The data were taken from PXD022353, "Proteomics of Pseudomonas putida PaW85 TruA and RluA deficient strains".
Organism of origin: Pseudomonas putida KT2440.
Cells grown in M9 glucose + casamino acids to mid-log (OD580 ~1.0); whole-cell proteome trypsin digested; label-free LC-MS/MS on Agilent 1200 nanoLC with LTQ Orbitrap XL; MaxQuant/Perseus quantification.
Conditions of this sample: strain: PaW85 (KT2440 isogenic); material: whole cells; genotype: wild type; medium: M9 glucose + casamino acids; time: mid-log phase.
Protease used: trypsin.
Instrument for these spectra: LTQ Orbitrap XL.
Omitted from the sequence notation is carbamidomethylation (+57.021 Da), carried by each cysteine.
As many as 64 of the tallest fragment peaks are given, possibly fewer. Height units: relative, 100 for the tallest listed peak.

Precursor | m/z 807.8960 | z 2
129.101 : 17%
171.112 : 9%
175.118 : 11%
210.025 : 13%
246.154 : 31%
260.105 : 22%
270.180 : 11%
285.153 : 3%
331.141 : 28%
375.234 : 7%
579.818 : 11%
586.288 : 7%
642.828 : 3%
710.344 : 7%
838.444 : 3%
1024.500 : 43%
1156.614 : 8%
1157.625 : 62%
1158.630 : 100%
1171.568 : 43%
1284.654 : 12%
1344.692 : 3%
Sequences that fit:
* GAMALFGEKYGDTVR, probability 90%
Mods: none; Formula: C71H111N19O22S; Calculated monoisotopic mass: 1613.7872 Da; Share of listed intensity explained: 41%; Cleavages seen: 8 of 14; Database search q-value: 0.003; Protein match: Alanine--tRNA ligase (alaS, Q88EI8)
Assigned peaks: y1 175.118, y3 375.234, y6 710.344, y7 838.444, y9 1024.500, y10 1171.568, y10(2+) 586.288, y11 1284.654, y11(2+) 642.828, b3 260.105, b4 331.141